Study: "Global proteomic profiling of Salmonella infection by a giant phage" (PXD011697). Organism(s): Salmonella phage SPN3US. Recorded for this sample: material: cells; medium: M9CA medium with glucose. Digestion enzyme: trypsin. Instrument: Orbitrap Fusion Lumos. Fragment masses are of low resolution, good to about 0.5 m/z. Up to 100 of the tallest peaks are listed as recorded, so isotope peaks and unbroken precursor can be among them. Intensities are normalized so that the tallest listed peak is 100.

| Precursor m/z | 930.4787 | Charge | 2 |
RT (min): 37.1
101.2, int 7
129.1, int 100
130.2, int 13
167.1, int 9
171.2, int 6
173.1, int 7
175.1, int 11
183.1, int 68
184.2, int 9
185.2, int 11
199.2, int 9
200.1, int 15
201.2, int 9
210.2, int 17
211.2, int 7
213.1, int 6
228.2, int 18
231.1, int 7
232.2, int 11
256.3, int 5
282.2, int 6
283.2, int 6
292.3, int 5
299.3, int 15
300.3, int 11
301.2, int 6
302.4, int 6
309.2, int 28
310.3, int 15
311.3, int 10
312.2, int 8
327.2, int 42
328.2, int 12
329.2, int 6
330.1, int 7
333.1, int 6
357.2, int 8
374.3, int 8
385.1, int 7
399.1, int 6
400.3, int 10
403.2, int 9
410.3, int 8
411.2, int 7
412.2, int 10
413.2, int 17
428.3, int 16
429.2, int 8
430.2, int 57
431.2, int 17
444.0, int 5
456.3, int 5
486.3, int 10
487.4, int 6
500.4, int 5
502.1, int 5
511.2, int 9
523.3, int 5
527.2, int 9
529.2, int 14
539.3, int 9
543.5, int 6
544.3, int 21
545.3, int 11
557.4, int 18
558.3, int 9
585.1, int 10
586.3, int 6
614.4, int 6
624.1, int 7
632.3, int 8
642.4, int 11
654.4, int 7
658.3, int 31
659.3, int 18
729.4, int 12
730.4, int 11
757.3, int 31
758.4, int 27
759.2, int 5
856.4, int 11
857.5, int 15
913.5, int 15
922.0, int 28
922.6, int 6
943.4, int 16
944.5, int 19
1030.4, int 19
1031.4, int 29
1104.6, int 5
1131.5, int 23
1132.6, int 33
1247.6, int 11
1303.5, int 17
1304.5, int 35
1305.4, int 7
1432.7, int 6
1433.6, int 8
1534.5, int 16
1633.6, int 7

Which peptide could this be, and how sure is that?
KVVTEGDTSSVVNNPTGR [confident]

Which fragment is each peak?
mz,ion
101.2,a1
175.1,y1
200.1,a2
210.2,b2-H2O
228.2,b2
232.2,y2
299.3,a3
309.2,b3-H2O
327.2,b3
333.1,y3
400.3,a4
410.3,b4-H2O
412.2,y4-H2O
413.2,y4-NH3
428.3,b4
430.2,y4
431.2,y4 isotope
527.2,y5-NH3
529.2,a5
539.3,b5-H2O
544.3,y5
557.4,b5
586.3,a6
614.4,b6
658.3,y6
729.4,b7
757.3,y7
856.4,y8
857.5,y17-H2O 2+
943.4,y9
1030.4,y10
1131.5,y11
1303.5,y13
1432.7,y14